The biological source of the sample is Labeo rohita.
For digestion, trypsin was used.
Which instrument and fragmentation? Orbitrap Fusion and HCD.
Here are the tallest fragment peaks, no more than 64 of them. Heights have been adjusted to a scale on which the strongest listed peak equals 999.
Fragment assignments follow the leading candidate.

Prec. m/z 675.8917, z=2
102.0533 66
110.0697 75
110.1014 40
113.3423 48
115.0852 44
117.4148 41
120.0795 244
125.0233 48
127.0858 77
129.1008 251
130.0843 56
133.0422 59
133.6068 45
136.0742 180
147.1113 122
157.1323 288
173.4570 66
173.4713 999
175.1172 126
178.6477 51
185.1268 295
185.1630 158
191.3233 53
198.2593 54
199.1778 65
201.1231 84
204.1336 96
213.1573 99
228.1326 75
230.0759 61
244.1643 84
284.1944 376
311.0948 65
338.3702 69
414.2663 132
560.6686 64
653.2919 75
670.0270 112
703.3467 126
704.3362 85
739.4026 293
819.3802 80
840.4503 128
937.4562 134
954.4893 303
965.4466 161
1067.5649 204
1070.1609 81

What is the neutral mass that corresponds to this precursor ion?
1349.769 Da, which is the difference m/z − 1.00728 multiplied by 2.

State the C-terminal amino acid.
Lysine [K].

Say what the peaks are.
- y1 +K, 147.11
- y2 +G, 204.13
- y4 +PL, 414.27
- y7 +PNN, 739.40
- y8 +T, 840.45
- y9 +N, 954.49
- y10 +I, 1067.56
- b2 +AI, 185.13
- b3 +V, 284.19
- y1-H2O, 129.10
- y1-NH3, 130.08
- y9-NH3, 937.46
- a2, 157.13

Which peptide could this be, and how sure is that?
1) AIVINTPNNPLGK | firm, 99%